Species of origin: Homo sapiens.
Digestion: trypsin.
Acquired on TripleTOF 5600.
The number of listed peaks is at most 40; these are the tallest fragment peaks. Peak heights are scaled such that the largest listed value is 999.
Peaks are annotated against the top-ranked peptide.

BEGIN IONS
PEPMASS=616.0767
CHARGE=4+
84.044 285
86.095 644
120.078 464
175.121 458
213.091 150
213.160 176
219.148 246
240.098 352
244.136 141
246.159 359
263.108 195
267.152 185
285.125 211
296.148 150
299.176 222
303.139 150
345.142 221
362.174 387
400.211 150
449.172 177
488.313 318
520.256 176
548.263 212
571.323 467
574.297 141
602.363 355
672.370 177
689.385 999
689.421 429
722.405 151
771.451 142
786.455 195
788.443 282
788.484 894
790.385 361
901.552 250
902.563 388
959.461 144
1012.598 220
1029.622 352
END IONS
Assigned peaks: 175.121 is y1 +R, 488.313 is y4 +TLV, 602.363 is y5 +N, 689.385 is y6 +S, 788.484 is y7 +V, 901.552 is y8 +I, 1029.622 is y9 +Q, 362.174 is b3 +VFD, 548.263 is b4 +W, 790.385 is b6 +IE, 672.370 is y6-NH3, 771.451 is y7-NH3, 1012.598 is y9-NH3, 219.148 is a2, 520.256 is a4, 213.160 is internal-IV, 299.176 is internal-ANL, 345.142 is internal-SEQ, 84.044 is imm. E-H2O, 86.095 is imm. L/I, 120.078 is imm. F
Proposed sequence: VFDWIEANLSEQQIVSNTLVR - 0.90
Molecular formula: C110H173N29O35
Calculated mass: 2460.2649 Da
Backbone bonds with an ion: 10 of 20
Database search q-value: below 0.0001
Organism: Homo sapiens
Neutral mass: 2460.278 Da
Residues whose order the peaks leave open: V1-D3, I5-E6, A7-Q12, T18-V20